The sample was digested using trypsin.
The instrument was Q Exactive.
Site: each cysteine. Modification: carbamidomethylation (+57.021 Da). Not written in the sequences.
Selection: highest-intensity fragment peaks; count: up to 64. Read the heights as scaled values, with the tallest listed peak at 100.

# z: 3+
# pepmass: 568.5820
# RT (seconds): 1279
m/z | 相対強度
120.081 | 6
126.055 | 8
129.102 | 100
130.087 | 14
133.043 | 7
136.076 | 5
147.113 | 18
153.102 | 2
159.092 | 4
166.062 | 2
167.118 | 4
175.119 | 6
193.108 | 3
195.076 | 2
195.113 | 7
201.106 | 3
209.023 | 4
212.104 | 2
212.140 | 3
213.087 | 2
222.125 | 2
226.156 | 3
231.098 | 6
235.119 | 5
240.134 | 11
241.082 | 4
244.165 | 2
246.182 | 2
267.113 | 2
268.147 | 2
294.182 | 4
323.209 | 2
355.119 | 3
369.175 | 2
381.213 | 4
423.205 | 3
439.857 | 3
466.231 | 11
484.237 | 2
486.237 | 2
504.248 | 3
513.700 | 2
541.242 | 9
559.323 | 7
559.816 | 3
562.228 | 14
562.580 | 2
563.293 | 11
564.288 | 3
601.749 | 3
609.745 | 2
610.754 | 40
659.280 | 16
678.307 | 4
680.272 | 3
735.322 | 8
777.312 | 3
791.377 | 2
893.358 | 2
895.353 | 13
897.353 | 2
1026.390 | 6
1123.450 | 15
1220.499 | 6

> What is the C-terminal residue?
K (lysine).

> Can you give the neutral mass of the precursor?
The value is 1702.724 Da, the product of (m/z − 1.00728) and 3.

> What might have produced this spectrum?
1) EEKPPPMCGHCSFK (99%)

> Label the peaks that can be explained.
147.11: y1 | 294.18: y2 | 381.21: y3 | 541.24: y4 | 678.31: y5 | 735.32: y6 | 895.35: y7 | 1026.39: y8 | 513.70: y8++ | 1123.45: y9 | 562.23: y9++ | 1220.50: y10 | 610.75: y10++ | 659.28: y11++ | 439.86: y11+++ | 484.24: b4 | 129.10: y1-H2O | 130.09: y1-NH3 | 601.75: y10-H2O++ | 241.08: b2-H2O | 369.18: b3-H2O | 466.23: b4-H2O | 791.38: b7-H2O | 231.10: a2 | 562.58: prec-H2O+++ | 167.12: int(PP-CO) | 195.11: int(PP) | 226.16: int(KP) | 323.21: int(KPP) | 355.12: int(CGH) | 423.21: int(PPPM) | 120.08: imm(F) | 133.04: imm(C(cam))